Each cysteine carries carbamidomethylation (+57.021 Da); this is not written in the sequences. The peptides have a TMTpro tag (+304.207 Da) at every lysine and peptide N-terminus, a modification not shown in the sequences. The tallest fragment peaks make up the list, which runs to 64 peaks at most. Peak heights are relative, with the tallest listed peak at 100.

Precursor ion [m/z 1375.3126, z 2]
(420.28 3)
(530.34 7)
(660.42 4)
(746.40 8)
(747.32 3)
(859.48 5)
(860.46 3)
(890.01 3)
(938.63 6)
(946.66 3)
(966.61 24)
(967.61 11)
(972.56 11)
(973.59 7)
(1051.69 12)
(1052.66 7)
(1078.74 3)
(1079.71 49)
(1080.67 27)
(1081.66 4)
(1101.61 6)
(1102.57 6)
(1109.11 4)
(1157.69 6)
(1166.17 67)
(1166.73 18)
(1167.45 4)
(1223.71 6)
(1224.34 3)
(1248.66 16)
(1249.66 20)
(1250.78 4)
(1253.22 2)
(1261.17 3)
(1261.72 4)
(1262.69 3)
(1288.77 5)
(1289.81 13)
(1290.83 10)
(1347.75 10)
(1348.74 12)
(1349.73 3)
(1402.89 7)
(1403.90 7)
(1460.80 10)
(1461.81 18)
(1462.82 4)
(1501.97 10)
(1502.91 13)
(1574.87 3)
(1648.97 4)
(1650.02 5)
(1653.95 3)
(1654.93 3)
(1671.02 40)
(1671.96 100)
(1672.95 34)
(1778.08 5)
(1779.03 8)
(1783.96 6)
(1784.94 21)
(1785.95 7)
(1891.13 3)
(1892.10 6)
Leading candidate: DNKLPILVFELLSEGNIAR (confidence 99%)
Modified residues: only the fixed ones
Calculated monoisotopic mass: 2748.6035 Da
Error: +2.6 ppm
Bond coverage: 11 of 18
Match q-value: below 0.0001
Source protein: Uridylate kinase (pyrH, A0A291QGT2)
Location: 217-235
Measured neutral mass: 2748.611 Da
Stretches of unproven order: N2-K3, P5-I6, S13-E14, G15-R19
Matched peaks: 420.28 b1+, 530.34 y5+, 746.40 y7+, 747.32 y7+ isotope, 859.48 y8+, 860.46 y8+ isotope, 938.63 a3+, 966.61 b3+, 967.61 b3+ isotope, 972.56 y9+, 973.59 y9+ isotope, 1051.69 a4+, 1079.71 b4+, 1080.67 b4+ isotope, 1101.61 y10+, 1166.17 y18++, 1248.66 y11+, 1289.81 b6+, 1290.83 b6+ isotope, 1347.75 y12+, 1402.89 b7+, 1403.90 b7+ isotope, 1460.80 y13+, 1501.97 b8+, 1648.97 b9+, 1653.95 y15-NH3+, 1654.93 y15-NH3+ isotope, 1671.02 y15+, 1778.08 b10+, 1783.96 y16+, 1891.13 b11+

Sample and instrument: The origin of the sample is Streptomyces formicae. Conditions of this sample: material: whole-cell biomass; medium: SFM agar; time: 5 days growth. The digest was prepared with trypsin. Which instrument and fragmentation? Orbitrap Eclipse and CID. Fragments were measured at unit resolution, so match them within 0.5 m/z.